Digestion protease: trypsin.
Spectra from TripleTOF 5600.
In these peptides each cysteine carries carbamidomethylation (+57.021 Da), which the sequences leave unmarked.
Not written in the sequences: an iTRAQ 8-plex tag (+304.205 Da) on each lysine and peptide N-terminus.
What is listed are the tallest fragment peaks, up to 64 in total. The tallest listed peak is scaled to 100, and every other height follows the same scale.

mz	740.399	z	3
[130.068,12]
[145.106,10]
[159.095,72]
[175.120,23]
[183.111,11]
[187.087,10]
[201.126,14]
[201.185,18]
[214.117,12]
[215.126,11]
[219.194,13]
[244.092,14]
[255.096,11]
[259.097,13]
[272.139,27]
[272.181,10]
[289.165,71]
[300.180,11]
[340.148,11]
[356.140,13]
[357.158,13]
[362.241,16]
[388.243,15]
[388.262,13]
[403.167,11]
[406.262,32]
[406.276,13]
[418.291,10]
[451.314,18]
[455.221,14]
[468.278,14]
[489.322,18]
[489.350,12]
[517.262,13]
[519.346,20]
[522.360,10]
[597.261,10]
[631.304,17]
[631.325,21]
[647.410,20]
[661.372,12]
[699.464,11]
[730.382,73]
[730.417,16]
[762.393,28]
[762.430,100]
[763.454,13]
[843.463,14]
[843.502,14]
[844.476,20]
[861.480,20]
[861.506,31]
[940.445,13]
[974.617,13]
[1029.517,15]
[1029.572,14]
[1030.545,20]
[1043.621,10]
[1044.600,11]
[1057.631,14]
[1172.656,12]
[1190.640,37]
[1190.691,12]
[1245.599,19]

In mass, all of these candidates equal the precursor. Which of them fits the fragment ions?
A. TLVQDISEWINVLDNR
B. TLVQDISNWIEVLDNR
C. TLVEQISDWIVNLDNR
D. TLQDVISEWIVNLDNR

Candidate D, TLQDVISEWIVNLDNR.

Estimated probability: 99%
Ions assigned: 175.120 = y1; 183.111 = int IS-H2O; 201.126 = int IS; 244.092 = int QD; 272.139 = y2-NH3; 289.165 = y2; 406.262 = b1; 519.346 = b2; 631.325 = y5; 647.410 = b3; 730.382 = y6; 762.430 = b4; 843.463 = y7; 843.502 = b5-H2O; 844.476 = b5-NH3; 861.506 = b5; 1043.621 = b7-H2O; 1044.600 = b7-NH3; 1172.656 = b8-H2O; 1190.640 = b8; 1245.599 = y10